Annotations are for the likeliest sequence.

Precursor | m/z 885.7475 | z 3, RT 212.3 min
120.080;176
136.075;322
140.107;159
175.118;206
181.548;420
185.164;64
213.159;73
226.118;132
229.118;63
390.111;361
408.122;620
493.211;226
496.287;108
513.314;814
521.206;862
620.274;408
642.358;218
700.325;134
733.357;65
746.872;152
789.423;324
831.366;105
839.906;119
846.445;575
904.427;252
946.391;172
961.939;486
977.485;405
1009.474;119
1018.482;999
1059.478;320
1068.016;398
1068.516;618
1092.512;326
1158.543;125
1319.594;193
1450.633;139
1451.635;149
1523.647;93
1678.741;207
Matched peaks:
- y1, 175.118
- y4, 513.314
- y5, 642.358
- y6, 789.423
- y7, 846.445
- y8, 977.485
- y9, 1092.512
- y12++, 746.872
- y14++, 839.906
- y15++, 904.427
- y16++, 961.939
- y17++, 1018.482
- y18++, 1068.016
- b3, 408.122
- b4, 521.206
- b5, 620.274
- b6, 733.357
- b11, 1319.594
- b12, 1450.633
- b14, 1678.741
- y4-NH3, 496.287
- y17-H2O++, 1009.474
- b3-H2O, 390.111
- b14-NH3++, 831.366
- a4, 493.211
- internal LV-CO, 185.164
- internal LV, 213.159
- internal PQ, 226.118
- internal LD, 229.118
- imm F, 120.080
- imm Y, 136.075
- y18++ M+1, 1068.516
- b12 M+1, 1451.635
Peptide call: C[Pyro-carbamidomethyl]TYLVLDEADRMLDMGFEPQIR [70%]
Measured neutral mass: 2654.221 Da

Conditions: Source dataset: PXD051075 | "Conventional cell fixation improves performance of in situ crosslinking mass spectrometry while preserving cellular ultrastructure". Species listed for the study: Escherichia coli and Homo sapiens. Experimental condition: strain: A549; material: cells; treatment: 4% formaldehyde fixation; dose: 1 mM labeling reagent; time: 30 min labeling; medium: Ham's F-12K with 10% FBS. Digest: trypsin. Instrument used: Orbitrap Eclipse. Fragmentation used: HCD.